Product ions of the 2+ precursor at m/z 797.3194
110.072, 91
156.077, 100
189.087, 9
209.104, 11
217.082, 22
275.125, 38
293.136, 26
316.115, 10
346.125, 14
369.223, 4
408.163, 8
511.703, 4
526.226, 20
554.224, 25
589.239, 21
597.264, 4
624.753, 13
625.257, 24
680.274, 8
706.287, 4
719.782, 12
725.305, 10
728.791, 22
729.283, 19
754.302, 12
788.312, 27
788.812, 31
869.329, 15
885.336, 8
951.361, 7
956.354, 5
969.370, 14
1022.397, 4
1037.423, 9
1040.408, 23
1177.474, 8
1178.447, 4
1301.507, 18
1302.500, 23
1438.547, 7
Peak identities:
| m/z | ion |
|---|---|
| 110.072 | imm. H |
| 156.077 | y1 |
| 189.087 | a2 |
| 209.104 | int. AH |
| 217.082 | b2 |
| 275.125 | y2-H2O |
| 293.136 | y2 |
| 316.115 | int. AED |
| 346.125 | b3 |
| 408.163 | y3 |
| 511.703 | y9-H2O++ |
| 526.226 | a5 |
| 554.224 | b5 |
| 589.239 | y10++ |
| 597.264 | a6 |
| 624.753 | y11++ |
| 625.257 | b6 |
| 680.274 | y12-H2O++ |
| 719.782 | b13++ |
| 725.305 | y6 |
| 754.302 | b7 |
| 788.312 | precursor-H2O++ |
| 788.812 | precursor-NH3++ |
| 869.329 | b8 |
| 951.361 | y8-H2O |
| 956.354 | b9 |
| 969.370 | y8 |
| 1022.397 | y9-H2O |
| 1037.423 | b10-H2O |
| 1040.408 | y9 |
| 1177.474 | y10 |
| 1301.507 | b12 |
| 1302.500 | b12 iso1 |
| 1438.547 | b13 |
Putative peptide: SEEAHAEDSVMDHH
Posterior probability: 0.99
Runners-up: none in contention
Formula: C63H92N20O27S; Backbone bonds with an ion: 11 of 13; Protein match: SERPINE1 mRNA-binding protein 1 (SERBP1, Q8NC51); Location: 330-343; Organism: Homo sapiens; Neutral mass: 1592.624 Da; Order taken from the database: S1-E2, V10-M11

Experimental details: Taxonomy: Homo sapiens. Sample details: material: formalin-fixed paraffin-embedded tumor tissue; clinical group: diffuse large B-cell lymphoma; mixed: patient tumor and super-SILAC cell line standard; extract: tryptic peptides, strong anion exchange fractionation. Spectra were acquired by HCD fragmentation.